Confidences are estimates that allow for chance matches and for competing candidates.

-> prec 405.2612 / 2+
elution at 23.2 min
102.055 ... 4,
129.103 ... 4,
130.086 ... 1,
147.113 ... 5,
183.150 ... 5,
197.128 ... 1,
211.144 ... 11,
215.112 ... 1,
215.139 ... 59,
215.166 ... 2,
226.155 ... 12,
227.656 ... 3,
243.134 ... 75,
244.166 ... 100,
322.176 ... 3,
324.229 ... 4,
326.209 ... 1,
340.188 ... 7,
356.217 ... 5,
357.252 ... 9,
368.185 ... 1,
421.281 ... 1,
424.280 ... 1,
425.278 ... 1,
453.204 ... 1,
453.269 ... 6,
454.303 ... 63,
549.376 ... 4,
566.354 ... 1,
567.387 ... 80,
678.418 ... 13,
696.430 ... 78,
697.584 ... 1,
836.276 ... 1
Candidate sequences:
#1 IELPPIK (confidence 0.65)
#2 IELPIPK (confidence 0.30)
The order of two neighbouring residues is in doubt.
Explained peaks, taking the likeliest candidate:
- y5, 567.387
- y6, 696.430
- b2, 243.134
- y4, 454.303
- a2, 215.139
- y6-H2O, 678.418
- int LP, 211.144
- y3, 357.252
- int ELP, 340.188
- b4, 453.269
- y1, 147.113
- b3, 356.217
- int LP-CO, 183.150
- y1-H2O, 129.103
- imm(E), 102.055
- int ELP-H2O, 322.176
- y4^2+, 227.656
- a4, 425.278
- int LPPI, 421.281
- y1-NH3, 130.086

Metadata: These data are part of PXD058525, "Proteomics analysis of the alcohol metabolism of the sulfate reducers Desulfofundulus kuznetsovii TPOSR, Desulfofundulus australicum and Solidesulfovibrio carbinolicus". Sample conditions: organism: Desulfofundulus kuznetsovii; strain: TPOSR; material: cells; genotype: wild type; treatment: electron donor: lactate (control); dose: 20 mM; time: mid-exponential phase; setting: 55 °C. Protease for the digest: trypsin. Instrument = Orbitrap Exploris 480; fragmentation = HCD.